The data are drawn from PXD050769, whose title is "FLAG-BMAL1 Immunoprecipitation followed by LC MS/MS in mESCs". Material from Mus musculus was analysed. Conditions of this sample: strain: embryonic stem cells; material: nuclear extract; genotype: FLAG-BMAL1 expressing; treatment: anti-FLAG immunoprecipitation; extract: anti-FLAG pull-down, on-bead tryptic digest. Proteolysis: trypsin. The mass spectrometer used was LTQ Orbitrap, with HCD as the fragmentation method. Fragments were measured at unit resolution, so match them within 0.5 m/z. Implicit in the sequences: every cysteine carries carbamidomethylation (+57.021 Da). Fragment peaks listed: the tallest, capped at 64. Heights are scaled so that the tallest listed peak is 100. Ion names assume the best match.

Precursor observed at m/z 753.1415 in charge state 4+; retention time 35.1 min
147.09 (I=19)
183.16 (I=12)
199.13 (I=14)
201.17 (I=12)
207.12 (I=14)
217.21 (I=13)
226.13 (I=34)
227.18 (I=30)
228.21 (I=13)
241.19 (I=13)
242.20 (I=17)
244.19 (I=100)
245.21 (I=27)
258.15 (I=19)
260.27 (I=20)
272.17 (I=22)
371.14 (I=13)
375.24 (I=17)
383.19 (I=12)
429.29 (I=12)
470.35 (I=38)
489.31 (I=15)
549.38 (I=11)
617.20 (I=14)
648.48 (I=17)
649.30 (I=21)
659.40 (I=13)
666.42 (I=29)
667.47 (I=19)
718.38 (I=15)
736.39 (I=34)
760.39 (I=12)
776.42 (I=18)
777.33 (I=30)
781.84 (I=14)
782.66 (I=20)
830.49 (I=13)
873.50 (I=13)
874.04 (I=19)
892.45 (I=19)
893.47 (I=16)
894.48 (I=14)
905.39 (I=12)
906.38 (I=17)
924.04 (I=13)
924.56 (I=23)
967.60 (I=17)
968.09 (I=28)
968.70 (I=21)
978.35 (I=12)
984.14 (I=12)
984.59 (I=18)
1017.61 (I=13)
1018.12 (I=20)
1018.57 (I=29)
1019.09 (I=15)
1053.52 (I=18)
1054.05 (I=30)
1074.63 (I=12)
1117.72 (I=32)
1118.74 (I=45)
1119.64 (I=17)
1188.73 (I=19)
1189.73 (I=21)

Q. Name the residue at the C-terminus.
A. Lysine (K).

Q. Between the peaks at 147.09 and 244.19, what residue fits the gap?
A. The difference is 97.10, which corresponds to proline (P), residue mass 97.05.

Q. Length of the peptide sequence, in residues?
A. Its length is 28 residues.

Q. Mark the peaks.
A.
  147.09 y1
  226.13 y2-H2O
  242.20 b2-H2O
  244.19 y2
  260.27 b2
  375.24 b3
  470.35 y4
  549.38 b5
  648.48 b6 or y6-H2O
  666.42 y6
  776.42 b7
  892.45 y8
  905.39 b8
  1017.61 y19(2+)
  1117.72 y10
  1188.73 y11

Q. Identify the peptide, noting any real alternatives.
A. MKDSSVQEATSTSDILKAPKPEPVPEPK
Assignment confidence: 99%

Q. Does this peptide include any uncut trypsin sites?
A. No cut occurred after K2 and K17, so the count is 2.